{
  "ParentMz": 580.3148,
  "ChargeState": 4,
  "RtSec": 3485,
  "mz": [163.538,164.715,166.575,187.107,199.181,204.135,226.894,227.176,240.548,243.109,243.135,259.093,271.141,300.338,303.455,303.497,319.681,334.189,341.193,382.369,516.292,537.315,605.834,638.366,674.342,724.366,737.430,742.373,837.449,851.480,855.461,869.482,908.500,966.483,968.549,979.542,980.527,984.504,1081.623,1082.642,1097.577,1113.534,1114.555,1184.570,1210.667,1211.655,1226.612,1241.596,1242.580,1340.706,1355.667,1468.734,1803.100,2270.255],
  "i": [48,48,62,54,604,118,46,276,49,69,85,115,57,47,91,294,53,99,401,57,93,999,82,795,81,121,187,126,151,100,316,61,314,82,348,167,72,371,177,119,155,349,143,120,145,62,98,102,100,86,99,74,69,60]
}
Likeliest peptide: IIEELRDVLEEAGNVTPVHGK (firm)
Molecular formula: C101H168N28O34; Theoretical neutral mass: 2317.2278 Da; Precursor mass error: +1.0 ppm; Source protein: 26S proteasome non-ATPase regulatory subunit 13 (Rpn9, Q7KMP8); Residues: 140-160; Protein's organism: Drosophila melanogaster; Neutral mass: 2317.230 Da; Order not shown by the fragments: E3-D7, P17-V18, G20-K21
Explained peaks:
204.135 → y_2
341.193 → y_3
537.315 → y_5
638.366 → y_6
319.681 → y_6^2
737.430 → y_7
851.480 → y_8
908.500 → y_9
979.542 → y_10
227.176 → b_2
869.482 → b_7
968.549 → b_8
1081.623 → b_9
1210.667 → b_10
605.834 → b_10^2
187.107 → y_2-NH3
980.527 → b_18-H2O^2
199.181 → a_2
243.109 → internal AGN
243.135 → internal IE
259.093 → internal EE
271.141 → internal GNV
334.189 → internal PVH

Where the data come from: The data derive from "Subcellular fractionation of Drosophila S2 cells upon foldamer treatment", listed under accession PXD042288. The sample comes from Drosophila melanogaster. Sample details: material: cultured cells; medium: Schneider's Drosophila medium; time: 48 h. The peptides result from digestion with trypsin. Note that the data were acquired on Q Exactive HF with HCD fragmentation.